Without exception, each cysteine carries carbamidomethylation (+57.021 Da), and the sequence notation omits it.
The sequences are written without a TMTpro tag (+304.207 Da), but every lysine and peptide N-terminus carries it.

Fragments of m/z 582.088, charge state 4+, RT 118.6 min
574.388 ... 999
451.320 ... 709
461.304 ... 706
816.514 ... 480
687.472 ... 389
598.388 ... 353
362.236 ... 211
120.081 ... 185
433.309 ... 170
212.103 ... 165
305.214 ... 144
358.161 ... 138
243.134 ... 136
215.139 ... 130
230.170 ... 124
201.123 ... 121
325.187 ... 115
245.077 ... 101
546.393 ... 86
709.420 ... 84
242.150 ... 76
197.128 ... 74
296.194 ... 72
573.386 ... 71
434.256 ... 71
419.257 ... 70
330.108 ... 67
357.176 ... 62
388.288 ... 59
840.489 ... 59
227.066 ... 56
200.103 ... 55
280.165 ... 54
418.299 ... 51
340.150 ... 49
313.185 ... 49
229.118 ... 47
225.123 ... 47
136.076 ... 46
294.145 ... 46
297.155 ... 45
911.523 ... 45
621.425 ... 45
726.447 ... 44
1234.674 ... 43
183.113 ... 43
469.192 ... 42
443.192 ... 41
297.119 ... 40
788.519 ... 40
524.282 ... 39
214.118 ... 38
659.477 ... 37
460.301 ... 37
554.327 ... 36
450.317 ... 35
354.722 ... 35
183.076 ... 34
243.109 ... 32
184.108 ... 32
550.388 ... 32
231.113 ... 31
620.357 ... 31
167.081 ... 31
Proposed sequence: GVLLEIEDLQANQFK, almost certain
Mods: only the fixed ones; Theoretical neutral mass: 2324.3237 Da; Neutral mass: 2324.323 Da
Interpreted peaks:
574.388 → b3
451.320 → y1
461.304 → b2
816.514 → b5
687.472 → b4
598.388 → y2
362.236 → b1
120.081 → imm(F)
433.309 → a2
305.214 → tag ion
358.161 → internal-IED
243.134 → internal-LE
215.139 → internal-LE-CO
201.123 → internal-DL-CO
245.077 → internal-ED
546.393 → a3
709.420 → y3-NH3
242.150 → internal-LQ
357.176 → internal-DLQ
840.489 → y4
227.066 → internal-ED-H2O
200.103 → internal-QA
340.150 → internal-IED-H2O
313.185 → internal-LQA
229.118 → internal-DL
225.123 → internal-LE-H2O
911.523 → y5
726.447 → y3
788.519 → a5
659.477 → a4
243.109 → internal-NQ

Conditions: The sample was taken from Mus musculus. Conditions of this sample: material: chondrocytes; extract: total protein (unenriched); fraction: 06. Protease used: trypsin. Measured on Orbitrap Fusion Lumos.